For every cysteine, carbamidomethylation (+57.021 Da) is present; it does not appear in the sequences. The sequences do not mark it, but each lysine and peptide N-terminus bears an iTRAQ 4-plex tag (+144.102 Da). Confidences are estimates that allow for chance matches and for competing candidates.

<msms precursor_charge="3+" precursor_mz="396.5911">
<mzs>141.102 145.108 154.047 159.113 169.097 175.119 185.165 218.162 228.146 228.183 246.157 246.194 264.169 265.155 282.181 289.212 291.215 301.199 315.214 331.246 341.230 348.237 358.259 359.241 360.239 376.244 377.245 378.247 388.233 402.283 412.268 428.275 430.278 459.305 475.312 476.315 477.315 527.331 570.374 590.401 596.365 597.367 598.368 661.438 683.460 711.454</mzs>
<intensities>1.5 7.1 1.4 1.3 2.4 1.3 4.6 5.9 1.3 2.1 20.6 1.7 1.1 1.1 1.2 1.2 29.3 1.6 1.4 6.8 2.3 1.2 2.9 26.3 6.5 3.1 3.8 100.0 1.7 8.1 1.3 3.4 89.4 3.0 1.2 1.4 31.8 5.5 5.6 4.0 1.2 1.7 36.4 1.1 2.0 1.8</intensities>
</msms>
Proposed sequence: TIAPALVSK
Assignment confidence: 0.99
Modified residues: only the fixed ones
Formula: C49[13C]6H98N12[15N]2O14
Monoisotopic mass: 1186.7529 Da
Error: -1.2 ppm
Share of listed intensity explained: 91%
Bonds covered: 8 of 8
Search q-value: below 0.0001
Marked peaks: 141.102 internal AP-28; 145.108 intact tag; 169.097 internal AP; 218.162 a1; 246.157 b1; 282.181 internal IAP; 291.215 y1; 331.246 a2; 341.230 b2-18; 359.241 b2; 360.239 y2-18; 378.247 y2; 402.283 a3; 412.268 b3-18; 430.278 b3; 459.305 y3-18; 477.315 y3; 527.331 b4; 570.374 a5; 590.401 y4; 598.368 b5; 661.438 y5; 683.460 a6; 711.454 b6

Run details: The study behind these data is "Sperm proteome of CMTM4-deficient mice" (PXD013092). The sample material stems from Mus musculus. Recorded for this sample: material: sperm; itraq mix: Cmtm4 knockout and wild type. The proteins were cleaved with trypsin. Recorded on Q Exactive.